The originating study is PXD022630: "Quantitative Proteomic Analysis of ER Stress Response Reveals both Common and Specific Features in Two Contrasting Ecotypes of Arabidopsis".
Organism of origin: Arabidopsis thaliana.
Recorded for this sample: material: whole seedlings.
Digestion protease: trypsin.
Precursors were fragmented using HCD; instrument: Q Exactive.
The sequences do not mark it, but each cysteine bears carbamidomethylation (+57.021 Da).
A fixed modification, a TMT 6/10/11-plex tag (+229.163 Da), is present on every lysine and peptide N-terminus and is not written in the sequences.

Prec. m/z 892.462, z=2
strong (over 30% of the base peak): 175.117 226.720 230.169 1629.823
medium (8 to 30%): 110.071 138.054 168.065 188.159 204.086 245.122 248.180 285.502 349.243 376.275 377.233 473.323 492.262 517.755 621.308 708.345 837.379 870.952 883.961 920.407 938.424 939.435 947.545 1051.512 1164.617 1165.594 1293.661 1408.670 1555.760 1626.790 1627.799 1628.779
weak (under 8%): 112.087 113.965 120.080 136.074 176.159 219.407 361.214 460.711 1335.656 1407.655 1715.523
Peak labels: immonium R-NH3 = 112.087 | immonium F = 120.080 | y1 = 175.117 | whole tag = 230.169 | y2-NH3 = 245.122 | a1 = 349.243 | y3 = 361.214 | b1 = 377.233 | b2 = 492.262 | b3 = 621.308 | b4 = 708.345 | b5 = 837.379 | precursor-NH3^2+ = 883.961 | b6-H2O = 920.407 | b6 = 938.424 | y9 = 947.545 | b7 = 1051.512 | b8 = 1164.617 | y13 = 1407.655 | y13 isotope = 1408.670
Peptide call: FDESETLLSTAVSR
Match confidence: 0.99
Other candidates: none
Modified residues: only the fixed ones
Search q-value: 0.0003
Measured neutral mass: 1782.909 Da
Residues whose order the peaks leave open: S9-A11, V12-S13